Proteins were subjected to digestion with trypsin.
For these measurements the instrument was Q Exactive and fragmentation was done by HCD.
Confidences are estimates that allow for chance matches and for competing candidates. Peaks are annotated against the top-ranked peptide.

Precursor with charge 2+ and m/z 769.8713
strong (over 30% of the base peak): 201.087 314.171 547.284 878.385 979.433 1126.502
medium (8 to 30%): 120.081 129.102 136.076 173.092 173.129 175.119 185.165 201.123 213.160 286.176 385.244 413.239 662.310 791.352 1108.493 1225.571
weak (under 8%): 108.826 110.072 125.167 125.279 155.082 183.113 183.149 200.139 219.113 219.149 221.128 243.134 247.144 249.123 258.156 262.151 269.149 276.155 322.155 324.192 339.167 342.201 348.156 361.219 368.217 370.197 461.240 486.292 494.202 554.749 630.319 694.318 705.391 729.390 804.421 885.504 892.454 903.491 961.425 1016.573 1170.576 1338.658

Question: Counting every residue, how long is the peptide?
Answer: A total of 14 residues.

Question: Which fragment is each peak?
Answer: 201.087 b2; 1126.502 y10; 314.171 b3; 979.433 y9; 878.385 y8; 547.284 y5; 1225.571 y11; 173.092 a2; 185.165 internal LV-CO; 120.081 imm F; 662.310 y6; 791.352 y7; 413.239 b4; 385.244 a4; 175.119 y1; 213.160 internal LV; 286.176 a3; 1108.493 y10-H2O; 361.219 y3; 262.151 y2; 219.149 internal VF-CO; 243.134 internal EL; 1338.658 y12; 247.144 internal VF; 249.123 internal FT; 221.128 internal FT-CO; 961.425 y9-H2O; 342.201 internal ELV; 554.749 y10-H2O²⁺; 324.192 internal ELV-H2O

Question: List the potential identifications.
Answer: AELVFTSEN(+0.98)GEVSR (confidence 0.99)

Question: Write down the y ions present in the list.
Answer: y1, y2, y3, y5, y6, y7, y8, y9, y10, y11 and y12.

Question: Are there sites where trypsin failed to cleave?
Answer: No, none.